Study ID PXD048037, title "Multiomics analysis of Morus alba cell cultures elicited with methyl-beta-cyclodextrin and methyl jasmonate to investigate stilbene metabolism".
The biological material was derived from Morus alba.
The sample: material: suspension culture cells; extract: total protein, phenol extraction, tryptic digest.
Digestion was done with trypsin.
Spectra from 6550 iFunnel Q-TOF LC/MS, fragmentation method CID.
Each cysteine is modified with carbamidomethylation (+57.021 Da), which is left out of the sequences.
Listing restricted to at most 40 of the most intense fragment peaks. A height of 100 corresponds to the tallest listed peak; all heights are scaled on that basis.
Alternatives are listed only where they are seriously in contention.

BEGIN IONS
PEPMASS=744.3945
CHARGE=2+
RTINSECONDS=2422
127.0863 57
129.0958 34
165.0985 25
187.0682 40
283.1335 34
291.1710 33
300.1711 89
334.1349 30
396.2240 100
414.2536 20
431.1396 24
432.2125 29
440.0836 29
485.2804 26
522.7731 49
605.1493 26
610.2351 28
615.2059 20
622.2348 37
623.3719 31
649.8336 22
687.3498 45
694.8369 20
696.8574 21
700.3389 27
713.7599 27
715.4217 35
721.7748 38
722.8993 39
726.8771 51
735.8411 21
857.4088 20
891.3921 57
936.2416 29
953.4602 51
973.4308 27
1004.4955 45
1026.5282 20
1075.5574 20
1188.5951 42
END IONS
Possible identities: not identified
Precursor neutral mass: 1486.774 Da